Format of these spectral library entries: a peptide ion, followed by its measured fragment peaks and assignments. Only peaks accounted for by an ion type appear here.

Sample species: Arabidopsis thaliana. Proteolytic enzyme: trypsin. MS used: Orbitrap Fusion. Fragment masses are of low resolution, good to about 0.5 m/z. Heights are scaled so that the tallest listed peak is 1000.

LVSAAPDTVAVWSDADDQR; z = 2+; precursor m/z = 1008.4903
> 158.96(241) imm(W)
> 175.05(306) y1
> 185.22(744) a2
> 213.16(632) b2
> 303.22(880) y2
> 353.08(254) b4-H2O
> 414.25(344) a5
> 418.25(329) y3
> 425.26(230) b5-NH3
> 682.15(321) y12²⁺
> 719.40(396) y6
> 806.27(559) y7
> 823.49(368) y15²⁺
> 951.88(435) y18²⁺
> 992.41(1000) y8
> 993.54(676) y8 isotope
> 1091.52(337) y9
> 1092.54(250) y9 isotope
> 1162.49(622) y10
> 1163.48(455) y10 isotope
> 1574.91(638) y14
Confidence: 99%

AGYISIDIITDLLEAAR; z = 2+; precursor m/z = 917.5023
> 136.12(1000) imm(Y)
> 175.23(166) y1
> 292.20(684) b3
> 317.19(137) y3
> 405.29(103) b4
> 429.27(304) y4-NH3
> 430.31(98) y4-NH3 isotope
> 446.18(186) y4
> 464.22(112) a5
> 474.23(266) b5-H2O
> 492.21(171) b5
> 559.43(120) y5
> 587.47(124) b6-H2O
> 672.25(346) y12²⁺ or y6
> 702.34(125) b7-H2O
> 720.47(104) b7
> 787.60(221) y7
> 888.50(422) y8
> 1001.60(790) y9
> 1114.68(412) y10
> 1115.74(273) y10 isotope
> 1229.64(817) y11
> 1342.82(293) y12
> 1388.77(293) b13
> 1389.81(101) b13 isotope
> 1429.89(506) y13
Confidence: 99%

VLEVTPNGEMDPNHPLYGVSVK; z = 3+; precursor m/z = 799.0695
> 129.19(243) y1-H2O
> 185.17(591) a2
> 213.23(647) b2
> 229.11(252) y2-NH3
> 333.28(186) y3
> 342.25(628) b3
> 489.33(190) y5
> 542.42(238) b5
> 606.07(445) y11²⁺
> 652.33(206) y6
> 728.70(172) y20³⁺ or y13²⁺
> 862.54(605) y8
> 863.62(425) y8 isotope
> 870.08(220) y16-H2O²⁺
> 927.67(1000) y17²⁺
> 978.17(438) y18²⁺
> 1092.12(199) y20²⁺
> 1210.74(625) y11
> 1211.79(536) y11 isotope
> 1325.68(188) y12
Confidence: 99%